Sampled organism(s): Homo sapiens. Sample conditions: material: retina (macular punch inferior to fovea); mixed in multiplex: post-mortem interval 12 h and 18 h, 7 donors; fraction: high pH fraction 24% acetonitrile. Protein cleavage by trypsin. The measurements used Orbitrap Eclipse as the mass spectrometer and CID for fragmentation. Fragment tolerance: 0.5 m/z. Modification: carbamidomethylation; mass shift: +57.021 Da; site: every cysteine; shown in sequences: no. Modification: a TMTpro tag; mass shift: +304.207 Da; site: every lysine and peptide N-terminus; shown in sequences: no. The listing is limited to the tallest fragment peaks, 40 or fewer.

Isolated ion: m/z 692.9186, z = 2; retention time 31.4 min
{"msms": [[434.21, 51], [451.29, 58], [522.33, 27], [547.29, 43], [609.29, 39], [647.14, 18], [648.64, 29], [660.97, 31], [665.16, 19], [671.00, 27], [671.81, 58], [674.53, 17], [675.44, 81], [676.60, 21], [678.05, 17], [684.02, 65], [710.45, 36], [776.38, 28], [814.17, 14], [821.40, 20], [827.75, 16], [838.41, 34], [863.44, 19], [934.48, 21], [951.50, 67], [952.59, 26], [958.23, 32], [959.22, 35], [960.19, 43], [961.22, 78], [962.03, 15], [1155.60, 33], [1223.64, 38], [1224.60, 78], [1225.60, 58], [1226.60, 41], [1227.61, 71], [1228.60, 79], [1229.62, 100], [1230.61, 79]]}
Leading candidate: EIQTSAK
Certainty: 99%
Chemical formula: C48[13C]14H107N11[15N]4O19
Precursor error: +0.6 ppm
Share of listed intensity explained: 38%
Bonds covered: 6 of 6
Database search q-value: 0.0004
Protein's organism: Homo sapiens
Measured neutral mass: 1383.823 Da
Assigned peaks:
b3	675.44
y6	951.50
precursor-H2O++	684.02
y1	451.29
b1	434.21
b2	547.29
y3	609.29
y4	710.45
y5	838.41
b4	776.38
y2	522.33
y6 isotope	952.59
b3 isotope	676.60
b6	934.48
y5-NH3	821.40
b5	863.44